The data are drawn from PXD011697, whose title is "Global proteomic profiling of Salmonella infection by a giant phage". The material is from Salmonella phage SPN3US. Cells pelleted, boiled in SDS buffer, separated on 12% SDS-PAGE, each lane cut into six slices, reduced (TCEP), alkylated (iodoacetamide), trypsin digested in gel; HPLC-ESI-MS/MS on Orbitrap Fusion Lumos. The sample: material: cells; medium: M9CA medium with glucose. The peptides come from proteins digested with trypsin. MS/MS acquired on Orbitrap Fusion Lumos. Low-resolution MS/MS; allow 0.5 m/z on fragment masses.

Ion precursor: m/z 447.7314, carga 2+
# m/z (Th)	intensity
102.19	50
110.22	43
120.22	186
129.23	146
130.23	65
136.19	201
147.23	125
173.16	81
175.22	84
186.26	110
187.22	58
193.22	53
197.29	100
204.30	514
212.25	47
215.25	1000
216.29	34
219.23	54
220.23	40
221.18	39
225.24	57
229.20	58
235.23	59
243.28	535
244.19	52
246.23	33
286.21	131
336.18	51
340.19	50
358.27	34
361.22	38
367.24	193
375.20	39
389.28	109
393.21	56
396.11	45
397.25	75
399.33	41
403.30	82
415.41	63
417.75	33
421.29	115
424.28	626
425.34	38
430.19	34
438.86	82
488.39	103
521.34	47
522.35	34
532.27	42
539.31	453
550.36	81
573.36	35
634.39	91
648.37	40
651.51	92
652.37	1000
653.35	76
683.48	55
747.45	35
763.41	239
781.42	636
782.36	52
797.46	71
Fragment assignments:
- 129.23: y1-H2O
- 136.19: Imm-Y
- 147.23: y1
- 186.26: y2-H2O
- 204.30: y2
- 215.25: a2
- 225.24: b2-H2O
- 243.28: b2
- 367.24: y3
- 424.28: y4
- 425.34: y4 13C
- 438.86: prec-H2O++
- 521.34: y5-H2O
- 539.31: y5
- 634.39: y6-H2O
- 652.37: y6
- 653.35: y6 13C
- 763.41: y7-H2O
- 781.42: y7
- 782.36: y7 13C
Putative peptide: IELDGYGK (99%)
Precursor mass error: -1.3 ppm | Intensity explained: 70% | Bonds covered: 7 of 7 | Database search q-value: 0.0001 | Protein match: Uncharacterized protein (SPN3US_0117, G5DEL0) | Residues: 129-136 | Organism: Salmonella phage | Observed mass: 893.448 Da | Stretches of unproven order: none